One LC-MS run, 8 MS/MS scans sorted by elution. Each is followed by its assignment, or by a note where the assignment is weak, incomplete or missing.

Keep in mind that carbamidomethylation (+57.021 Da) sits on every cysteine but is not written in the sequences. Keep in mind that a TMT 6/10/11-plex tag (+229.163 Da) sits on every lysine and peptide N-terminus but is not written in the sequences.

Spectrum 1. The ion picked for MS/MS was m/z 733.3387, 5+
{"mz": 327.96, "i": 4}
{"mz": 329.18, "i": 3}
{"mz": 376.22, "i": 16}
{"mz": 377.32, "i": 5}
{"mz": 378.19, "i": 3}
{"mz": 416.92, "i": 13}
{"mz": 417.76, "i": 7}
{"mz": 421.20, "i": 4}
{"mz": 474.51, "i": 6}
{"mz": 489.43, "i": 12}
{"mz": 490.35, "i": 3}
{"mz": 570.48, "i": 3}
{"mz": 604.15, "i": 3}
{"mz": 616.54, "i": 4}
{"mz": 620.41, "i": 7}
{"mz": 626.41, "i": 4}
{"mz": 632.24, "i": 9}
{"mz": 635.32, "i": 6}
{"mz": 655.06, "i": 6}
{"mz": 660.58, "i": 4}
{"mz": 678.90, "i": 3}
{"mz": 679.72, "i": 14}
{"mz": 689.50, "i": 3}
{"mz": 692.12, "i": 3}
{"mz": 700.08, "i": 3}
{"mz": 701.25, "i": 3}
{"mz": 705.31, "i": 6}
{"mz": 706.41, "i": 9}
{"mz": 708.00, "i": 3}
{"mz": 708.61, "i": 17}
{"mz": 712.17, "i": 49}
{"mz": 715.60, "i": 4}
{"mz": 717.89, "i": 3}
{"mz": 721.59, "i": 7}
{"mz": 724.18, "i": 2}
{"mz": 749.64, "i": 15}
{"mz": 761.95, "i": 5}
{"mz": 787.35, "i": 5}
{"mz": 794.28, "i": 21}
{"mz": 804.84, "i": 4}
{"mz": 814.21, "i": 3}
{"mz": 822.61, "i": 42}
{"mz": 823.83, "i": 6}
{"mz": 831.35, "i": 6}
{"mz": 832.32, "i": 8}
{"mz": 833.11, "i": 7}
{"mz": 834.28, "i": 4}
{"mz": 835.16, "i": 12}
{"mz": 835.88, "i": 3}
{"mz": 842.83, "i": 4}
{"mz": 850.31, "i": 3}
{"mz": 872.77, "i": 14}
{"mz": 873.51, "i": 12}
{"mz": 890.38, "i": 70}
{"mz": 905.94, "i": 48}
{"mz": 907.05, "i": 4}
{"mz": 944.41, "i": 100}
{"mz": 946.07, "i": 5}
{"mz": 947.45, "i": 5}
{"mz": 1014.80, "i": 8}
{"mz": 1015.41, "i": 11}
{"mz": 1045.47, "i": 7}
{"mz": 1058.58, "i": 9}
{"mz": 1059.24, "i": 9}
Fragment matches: none made
Best candidate: no peptide assigned

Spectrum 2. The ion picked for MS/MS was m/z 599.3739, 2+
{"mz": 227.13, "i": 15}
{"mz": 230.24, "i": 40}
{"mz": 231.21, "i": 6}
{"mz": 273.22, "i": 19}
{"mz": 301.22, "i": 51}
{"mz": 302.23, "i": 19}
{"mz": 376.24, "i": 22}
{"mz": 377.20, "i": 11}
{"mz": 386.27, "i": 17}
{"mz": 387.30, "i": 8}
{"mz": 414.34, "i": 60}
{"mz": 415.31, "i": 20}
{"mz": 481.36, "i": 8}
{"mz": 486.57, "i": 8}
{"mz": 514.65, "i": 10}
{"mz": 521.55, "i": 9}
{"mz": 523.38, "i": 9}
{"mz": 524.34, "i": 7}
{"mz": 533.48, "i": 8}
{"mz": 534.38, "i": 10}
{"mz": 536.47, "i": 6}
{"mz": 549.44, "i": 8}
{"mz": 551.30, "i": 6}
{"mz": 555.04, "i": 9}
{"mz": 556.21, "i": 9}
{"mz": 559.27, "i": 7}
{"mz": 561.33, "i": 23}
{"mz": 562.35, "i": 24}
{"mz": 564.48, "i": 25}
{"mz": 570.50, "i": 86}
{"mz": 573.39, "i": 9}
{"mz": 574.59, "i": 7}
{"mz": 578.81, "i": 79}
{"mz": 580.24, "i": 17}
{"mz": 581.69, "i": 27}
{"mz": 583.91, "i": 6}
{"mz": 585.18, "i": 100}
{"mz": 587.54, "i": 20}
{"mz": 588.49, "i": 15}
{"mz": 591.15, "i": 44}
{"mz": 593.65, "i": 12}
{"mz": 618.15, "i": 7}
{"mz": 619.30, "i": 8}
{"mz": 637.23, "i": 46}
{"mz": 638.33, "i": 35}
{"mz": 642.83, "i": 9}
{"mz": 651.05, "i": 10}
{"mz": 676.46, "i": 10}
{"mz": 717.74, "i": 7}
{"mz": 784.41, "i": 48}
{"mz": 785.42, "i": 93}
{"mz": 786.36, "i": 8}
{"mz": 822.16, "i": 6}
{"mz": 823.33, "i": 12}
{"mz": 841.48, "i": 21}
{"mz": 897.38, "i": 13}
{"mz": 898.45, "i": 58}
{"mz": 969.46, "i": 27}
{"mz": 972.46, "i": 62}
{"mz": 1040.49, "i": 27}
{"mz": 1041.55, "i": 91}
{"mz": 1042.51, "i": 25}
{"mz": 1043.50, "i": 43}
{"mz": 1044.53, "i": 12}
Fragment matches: 376.24 y1+ +K; 523.38 y2+ +F; 580.24 y3+ +G; 637.23 y4+ +G; 784.41 y5+ +F; 897.38 y6+ +I; 301.22 b1+ +A; 414.34 b2+ +I; 561.33 b3+ +F; 562.35 y3-H2O+; 273.22 a1+; 386.27 a2+; 533.48 a3+; 591.15 prec-NH3++; 415.31 b2+ 13C
Best candidate: AIFGGFK
ID confidence: near certain
PTMs: only the fixed ones
Formula: C53[13C]8H94N10[15N]2O12
Intensity explained: 27%
Bonds covered: 6 of 6
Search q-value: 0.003
Protein: Alcohol dehydrogenase 1 (Adh1, P00329)
Species: Mus musculus

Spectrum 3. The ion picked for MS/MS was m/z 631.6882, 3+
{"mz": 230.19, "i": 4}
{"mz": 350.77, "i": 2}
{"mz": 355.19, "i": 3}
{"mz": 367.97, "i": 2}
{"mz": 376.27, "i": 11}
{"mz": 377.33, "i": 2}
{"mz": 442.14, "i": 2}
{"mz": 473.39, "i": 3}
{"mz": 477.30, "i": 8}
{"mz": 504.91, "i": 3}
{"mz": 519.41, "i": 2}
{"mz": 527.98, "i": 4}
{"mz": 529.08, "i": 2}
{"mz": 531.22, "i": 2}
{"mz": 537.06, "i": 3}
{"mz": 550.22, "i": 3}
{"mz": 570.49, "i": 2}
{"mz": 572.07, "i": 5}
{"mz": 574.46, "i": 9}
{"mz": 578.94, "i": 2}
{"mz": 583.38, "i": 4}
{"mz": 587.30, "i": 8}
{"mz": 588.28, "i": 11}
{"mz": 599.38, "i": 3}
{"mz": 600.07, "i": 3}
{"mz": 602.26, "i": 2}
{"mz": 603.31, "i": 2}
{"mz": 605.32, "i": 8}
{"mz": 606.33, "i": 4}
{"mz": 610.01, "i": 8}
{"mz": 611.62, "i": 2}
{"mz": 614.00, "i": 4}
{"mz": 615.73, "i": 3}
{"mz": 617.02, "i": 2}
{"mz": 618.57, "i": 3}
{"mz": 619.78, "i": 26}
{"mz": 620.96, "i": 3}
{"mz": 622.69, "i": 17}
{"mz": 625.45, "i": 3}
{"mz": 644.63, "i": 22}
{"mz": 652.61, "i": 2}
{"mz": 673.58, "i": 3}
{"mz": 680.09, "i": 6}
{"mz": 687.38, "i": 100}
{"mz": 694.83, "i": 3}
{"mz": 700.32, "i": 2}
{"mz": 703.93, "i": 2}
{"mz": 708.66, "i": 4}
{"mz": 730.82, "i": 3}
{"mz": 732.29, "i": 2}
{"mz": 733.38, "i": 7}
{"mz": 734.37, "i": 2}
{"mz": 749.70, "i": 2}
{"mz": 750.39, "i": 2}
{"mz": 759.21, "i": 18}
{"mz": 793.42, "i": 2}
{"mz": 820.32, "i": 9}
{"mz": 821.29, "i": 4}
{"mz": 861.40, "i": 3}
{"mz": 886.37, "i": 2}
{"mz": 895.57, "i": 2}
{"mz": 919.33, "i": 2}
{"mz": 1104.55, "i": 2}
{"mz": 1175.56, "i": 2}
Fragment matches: 376.27 y1+ +K; 477.30 y2+ +T; 605.32 y3+ +Q; 602.26 b3+ +VCL; 733.38 b4+ +M; 820.32 b5+ +S; 644.63 b9++; 759.21 b11++ +QT; 574.46 a3+; 588.28 b8++ or y3-NH3+; 377.33 y1+ 13C; 606.33 y3+ 13C; 734.37 b4+ 13C; 821.29 b5+ 13C
Best candidate: VCLMSPEQLQTK selected as M+1
ID confidence: very likely
PTMs: only the fixed ones
Formula: C76[13C]8H144N18[15N]2O24S2
Intensity explained: 29%
Bonds covered: 6 of 11
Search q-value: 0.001
Protein: FAD-dependent oxidoreductase domain-containing protein 1 (Foxred1, Q3TQB2)
Species: Mus musculus

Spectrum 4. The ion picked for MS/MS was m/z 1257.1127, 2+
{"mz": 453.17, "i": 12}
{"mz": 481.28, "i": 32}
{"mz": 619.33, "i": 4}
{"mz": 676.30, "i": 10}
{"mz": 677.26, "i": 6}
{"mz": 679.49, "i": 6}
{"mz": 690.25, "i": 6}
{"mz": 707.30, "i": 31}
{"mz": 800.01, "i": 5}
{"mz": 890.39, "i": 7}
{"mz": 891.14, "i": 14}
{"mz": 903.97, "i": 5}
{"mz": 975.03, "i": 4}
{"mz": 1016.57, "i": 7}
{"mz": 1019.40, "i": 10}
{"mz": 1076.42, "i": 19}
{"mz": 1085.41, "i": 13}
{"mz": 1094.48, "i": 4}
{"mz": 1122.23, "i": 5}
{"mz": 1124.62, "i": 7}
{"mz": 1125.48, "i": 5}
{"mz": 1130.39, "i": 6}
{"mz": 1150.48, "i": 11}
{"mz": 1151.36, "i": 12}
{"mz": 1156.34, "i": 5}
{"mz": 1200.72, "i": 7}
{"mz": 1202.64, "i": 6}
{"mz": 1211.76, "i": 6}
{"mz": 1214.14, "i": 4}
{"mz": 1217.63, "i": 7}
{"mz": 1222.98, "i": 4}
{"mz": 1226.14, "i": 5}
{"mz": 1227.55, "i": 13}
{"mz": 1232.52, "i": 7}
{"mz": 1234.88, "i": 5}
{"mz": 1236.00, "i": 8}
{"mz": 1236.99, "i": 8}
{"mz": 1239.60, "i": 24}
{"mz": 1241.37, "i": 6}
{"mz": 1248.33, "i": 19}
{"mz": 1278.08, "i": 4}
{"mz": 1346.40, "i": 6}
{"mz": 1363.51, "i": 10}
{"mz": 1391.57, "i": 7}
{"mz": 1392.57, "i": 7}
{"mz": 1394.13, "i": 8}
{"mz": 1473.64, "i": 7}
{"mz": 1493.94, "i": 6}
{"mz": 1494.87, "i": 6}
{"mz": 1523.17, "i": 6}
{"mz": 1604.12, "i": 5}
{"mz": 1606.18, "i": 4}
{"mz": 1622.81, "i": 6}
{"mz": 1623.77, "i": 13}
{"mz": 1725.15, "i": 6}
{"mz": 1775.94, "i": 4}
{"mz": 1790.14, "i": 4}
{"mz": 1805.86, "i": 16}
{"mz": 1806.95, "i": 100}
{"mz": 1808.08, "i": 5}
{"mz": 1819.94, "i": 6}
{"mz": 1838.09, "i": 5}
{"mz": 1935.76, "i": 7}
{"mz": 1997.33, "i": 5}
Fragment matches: 619.33 y5+; 676.30 y6+ +G; 890.39 y8+ +TL; 1019.40 y9+ +E; 1150.48 y10+ +M; 1391.57 y12+ +QI; 1805.86 y16+; 1016.57 y18++ +PE; 1085.41 y19++ +H; 481.28 b2+ +NH; 707.30 b4+ +PE; 1622.81 b12+; 690.25 b4-NH3+; 1232.52 b9-NH3+; 1819.94 b14-NH3+; 453.17 a2+; 1076.42 y19-H2O++ or y19-NH3++; 1248.33 prec-NH3++; 677.26 y6+ 13C; 1392.57 y12+ 13C
Best candidate: NHPEPSTEQIMETLGGNLCR selected as M+1
ID confidence: very likely
Also possible: NHPEPSTEQ(+0.98)IMETLGGNLCR [long shot]
PTMs: only the fixed ones
Formula: C101[13C]4H171N30[15N]O36S2
Intensity explained: 37%
Bonds covered: 9 of 19
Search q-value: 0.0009
Protein: Aldehyde oxidase 3 (Aox3, G3X982)
Species: Mus musculus

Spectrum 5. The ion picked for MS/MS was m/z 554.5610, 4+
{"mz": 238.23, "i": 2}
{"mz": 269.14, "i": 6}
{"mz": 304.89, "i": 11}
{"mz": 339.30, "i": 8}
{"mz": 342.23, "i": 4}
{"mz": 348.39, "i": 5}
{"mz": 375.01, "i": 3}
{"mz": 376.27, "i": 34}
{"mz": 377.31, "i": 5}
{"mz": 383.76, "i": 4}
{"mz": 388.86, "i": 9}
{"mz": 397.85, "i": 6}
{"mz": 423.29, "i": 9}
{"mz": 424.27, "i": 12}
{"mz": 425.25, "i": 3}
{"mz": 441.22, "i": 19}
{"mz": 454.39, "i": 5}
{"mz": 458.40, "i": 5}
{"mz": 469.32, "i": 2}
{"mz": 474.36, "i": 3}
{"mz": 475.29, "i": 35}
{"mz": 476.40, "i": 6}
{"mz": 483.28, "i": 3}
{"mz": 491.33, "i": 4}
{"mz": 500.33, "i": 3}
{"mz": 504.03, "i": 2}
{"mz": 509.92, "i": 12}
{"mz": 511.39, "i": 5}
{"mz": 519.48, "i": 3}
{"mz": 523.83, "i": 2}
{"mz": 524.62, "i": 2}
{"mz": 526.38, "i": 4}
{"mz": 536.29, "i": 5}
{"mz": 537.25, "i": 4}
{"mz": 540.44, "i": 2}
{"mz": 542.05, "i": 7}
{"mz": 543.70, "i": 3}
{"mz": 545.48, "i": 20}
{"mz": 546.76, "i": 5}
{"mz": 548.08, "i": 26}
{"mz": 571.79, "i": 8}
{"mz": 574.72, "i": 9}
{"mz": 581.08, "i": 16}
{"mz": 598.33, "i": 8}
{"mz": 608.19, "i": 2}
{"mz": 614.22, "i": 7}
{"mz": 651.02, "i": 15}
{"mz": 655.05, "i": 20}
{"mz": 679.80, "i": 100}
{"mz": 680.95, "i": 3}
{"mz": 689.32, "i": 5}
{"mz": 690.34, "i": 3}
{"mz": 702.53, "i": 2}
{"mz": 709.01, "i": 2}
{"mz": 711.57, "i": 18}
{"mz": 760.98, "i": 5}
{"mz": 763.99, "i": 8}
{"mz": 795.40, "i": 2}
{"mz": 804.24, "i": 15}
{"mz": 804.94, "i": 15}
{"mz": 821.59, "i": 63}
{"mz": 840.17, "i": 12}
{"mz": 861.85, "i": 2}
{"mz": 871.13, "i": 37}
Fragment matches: 376.27 y1+ +K; 475.29 y2+ +V; 655.05 y9++; 711.57 y10++ +L; 760.98 y11++ +V; 804.24 y12++ +S; 840.17 y13++ +A; 424.27 b2+ +GH; 304.89 b4++ +IA; 511.39 b8++; 763.99 b12++; 821.59 b13++ +D; 871.13 b14++ +V; 377.31 y1+ 13C; 425.25 b2+ 13C; 476.40 y2+ 13C
Best candidate: GHIASVLNAWPEDVVK with a sodium ion in place of a proton (+21.982 Da); the site is not settled
ID confidence: very likely
Protein: NADP-dependent malic enzyme (Me1, P06801)
Species: Mus musculus

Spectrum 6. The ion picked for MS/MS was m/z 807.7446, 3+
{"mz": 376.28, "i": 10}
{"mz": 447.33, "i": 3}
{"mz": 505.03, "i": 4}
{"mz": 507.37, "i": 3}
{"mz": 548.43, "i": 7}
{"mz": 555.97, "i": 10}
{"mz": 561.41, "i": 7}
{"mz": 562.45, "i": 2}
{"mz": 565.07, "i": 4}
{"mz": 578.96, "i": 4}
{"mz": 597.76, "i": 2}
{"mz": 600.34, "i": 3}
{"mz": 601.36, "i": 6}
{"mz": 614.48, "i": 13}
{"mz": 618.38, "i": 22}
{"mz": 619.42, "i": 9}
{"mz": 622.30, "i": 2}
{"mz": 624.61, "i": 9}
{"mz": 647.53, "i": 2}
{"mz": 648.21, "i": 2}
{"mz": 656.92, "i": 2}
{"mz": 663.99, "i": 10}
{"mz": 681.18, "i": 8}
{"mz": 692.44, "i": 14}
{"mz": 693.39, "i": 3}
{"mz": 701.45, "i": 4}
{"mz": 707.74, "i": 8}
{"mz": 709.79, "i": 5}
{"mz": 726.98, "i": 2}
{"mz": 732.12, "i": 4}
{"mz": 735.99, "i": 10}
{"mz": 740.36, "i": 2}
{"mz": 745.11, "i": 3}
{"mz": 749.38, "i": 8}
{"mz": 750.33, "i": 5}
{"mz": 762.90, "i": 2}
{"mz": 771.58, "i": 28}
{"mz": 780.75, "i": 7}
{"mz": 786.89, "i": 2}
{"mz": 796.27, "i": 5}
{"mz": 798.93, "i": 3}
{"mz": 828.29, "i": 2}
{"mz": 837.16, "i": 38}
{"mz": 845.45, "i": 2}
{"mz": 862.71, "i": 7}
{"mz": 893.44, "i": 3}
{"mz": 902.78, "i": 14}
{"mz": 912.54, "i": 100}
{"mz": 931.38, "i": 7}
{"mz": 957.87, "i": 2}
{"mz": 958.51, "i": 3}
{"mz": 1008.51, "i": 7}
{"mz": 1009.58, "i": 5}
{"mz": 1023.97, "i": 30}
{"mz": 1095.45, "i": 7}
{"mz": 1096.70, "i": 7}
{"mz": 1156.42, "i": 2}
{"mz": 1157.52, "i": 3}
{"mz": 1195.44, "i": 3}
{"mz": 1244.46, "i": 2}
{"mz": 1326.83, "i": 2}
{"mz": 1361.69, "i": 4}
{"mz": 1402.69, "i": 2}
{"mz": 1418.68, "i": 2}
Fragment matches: none made
Best candidate: unassigned

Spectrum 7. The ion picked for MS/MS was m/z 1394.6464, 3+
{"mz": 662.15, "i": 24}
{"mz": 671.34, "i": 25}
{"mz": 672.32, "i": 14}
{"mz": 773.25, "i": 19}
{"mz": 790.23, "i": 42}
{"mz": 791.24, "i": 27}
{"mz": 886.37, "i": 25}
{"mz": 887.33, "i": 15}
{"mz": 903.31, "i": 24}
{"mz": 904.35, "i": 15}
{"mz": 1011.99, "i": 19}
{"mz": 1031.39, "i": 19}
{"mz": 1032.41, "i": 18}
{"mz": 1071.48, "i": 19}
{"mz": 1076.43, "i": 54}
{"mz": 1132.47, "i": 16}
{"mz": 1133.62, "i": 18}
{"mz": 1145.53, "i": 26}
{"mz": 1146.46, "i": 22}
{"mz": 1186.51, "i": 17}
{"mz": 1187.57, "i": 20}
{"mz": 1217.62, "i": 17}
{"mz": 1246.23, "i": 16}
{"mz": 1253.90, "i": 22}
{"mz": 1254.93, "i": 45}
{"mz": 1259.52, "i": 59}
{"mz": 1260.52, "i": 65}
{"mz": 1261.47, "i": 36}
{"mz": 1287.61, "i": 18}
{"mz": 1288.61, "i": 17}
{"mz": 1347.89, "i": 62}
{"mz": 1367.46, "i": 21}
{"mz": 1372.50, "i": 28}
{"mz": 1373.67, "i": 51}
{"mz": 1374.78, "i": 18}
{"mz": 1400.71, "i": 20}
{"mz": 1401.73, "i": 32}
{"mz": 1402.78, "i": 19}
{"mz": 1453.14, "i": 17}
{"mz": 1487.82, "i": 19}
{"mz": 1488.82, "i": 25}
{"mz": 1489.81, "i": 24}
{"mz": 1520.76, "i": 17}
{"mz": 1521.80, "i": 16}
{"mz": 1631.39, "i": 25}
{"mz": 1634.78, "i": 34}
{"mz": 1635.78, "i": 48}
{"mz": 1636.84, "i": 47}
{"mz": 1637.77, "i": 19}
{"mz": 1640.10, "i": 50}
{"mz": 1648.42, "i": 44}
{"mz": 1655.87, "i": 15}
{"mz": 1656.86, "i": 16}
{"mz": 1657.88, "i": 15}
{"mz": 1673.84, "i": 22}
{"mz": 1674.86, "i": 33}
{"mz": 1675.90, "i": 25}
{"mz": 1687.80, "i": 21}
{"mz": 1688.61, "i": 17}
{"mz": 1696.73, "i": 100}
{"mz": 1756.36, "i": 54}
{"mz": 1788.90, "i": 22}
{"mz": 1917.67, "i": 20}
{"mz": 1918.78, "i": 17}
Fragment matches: 662.15 y5+; 790.23 y6+ +Q; 903.31 y7+ +I; 1031.39 y8+ +Q; 1260.52 y10+ +NN(+0.98); 1373.67 y11+ +I; 1520.76 y12+ +M(+15.99); 1635.78 y13+ +D; 1011.99 y16++ +NCI; 1076.43 y17++ +Q; 1132.47 y18++ +I; 1253.90 y20++ +NE; 671.34 b4+; 1071.48 b8+; 1186.51 b9+ +D; 1287.61 b10+ +T; 1400.71 b11+ +L; 1487.82 b12+ +S; 1673.84 b13+ +W; 773.25 y6-NH3+; 1488.82 y24-H2O++; 1655.87 b13-H2O+; 886.37 b6+ or y7-NH3+; 672.32 b4+ 13C; 791.24 y6+ 13C; 904.35 y7+ 13C; 1261.47 y10+ 13C; 1288.61 b10+ 13C; 1374.78 y11+ 13C; 1521.80 y12+ 13C; 1636.84 y13+ 13C; 1656.86 b13-H2O+ 13C
Best candidate: QEALSQGQDTLSWNEIQNCIDM(+15.99)INN(+0.98)QIQEENDR selected as M+2
ID confidence: long shot
Also possible: QEALSQGQDTLSWNEIQNCIDM(+15.99)IN(+0.98)NQIQEENDR selected as M+2 [long shot]; QEALSQGQDTLSWNEIQNCIDM(+15.99)INNQIQEENDR selected as M+3 [long shot]; QEALSQGQDTLSWNEIQNCIDM(+15.99)INNQIQEEN(+0.98)DR selected as M+2 [long shot]

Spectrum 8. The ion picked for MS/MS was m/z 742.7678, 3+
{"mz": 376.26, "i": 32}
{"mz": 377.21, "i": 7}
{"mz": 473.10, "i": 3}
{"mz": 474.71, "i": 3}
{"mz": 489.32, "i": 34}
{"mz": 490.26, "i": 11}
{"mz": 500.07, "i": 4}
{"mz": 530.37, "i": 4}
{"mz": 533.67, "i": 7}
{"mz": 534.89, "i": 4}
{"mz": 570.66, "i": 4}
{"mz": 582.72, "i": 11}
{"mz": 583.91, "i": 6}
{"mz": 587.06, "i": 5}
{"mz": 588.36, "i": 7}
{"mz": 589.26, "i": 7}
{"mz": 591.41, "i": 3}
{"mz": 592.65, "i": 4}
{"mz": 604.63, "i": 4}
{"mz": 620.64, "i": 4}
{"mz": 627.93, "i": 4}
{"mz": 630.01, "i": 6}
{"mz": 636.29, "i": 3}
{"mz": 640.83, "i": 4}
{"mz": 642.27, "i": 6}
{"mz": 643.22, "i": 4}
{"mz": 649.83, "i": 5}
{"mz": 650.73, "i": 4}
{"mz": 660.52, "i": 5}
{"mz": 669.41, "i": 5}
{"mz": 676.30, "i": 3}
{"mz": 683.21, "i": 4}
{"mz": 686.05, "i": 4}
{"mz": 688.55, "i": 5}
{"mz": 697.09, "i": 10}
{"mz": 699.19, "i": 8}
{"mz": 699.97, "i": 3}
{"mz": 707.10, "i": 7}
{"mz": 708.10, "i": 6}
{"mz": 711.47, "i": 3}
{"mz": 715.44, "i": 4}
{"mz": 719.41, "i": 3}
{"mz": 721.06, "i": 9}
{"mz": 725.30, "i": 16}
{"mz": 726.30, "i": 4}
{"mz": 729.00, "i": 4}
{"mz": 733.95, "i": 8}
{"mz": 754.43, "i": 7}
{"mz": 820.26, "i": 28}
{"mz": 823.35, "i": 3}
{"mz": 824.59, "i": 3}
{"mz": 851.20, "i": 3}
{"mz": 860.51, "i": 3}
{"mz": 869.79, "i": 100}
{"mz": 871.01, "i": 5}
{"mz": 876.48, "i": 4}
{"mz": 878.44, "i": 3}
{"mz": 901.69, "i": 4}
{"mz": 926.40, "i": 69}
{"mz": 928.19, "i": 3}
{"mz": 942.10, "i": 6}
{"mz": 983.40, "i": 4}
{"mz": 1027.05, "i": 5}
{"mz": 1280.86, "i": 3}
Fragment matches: 376.26 y1+ +K; 489.32 y2+ +L; 588.36 y3+ +V; 582.72 b8++; 697.09 b10++ +DL; 820.26 b12++ +DM; 869.79 b13++ +V; 926.40 b14++ +L; 377.21 y1+ 13C
Best candidate: PYVISYLVDLDMVLK
ID confidence: near certain
PTMs: only the fixed ones
Formula: C100[13C]8H174N18[15N]2O27S
Intensity explained: 52%
Bonds covered: 5 of 14
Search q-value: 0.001
Protein: Aldehyde dehydrogenase, mitochondrial (Aldh2, P47738)
Species: Mus musculus

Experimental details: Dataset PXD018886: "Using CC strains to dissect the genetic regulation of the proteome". This sample is of Mus musculus origin. Conditions of this sample: material: liver; strain: Collaborative Cross inbred strains (mixed); mixed: 10 Collaborative Cross mice of both sexes plus pooled reference channel. The peptides result from digestion with trypsin. Which instrument and fragmentation? Orbitrap Fusion Lumos and CID. Fragment m/z values are accurate only to about 0.5.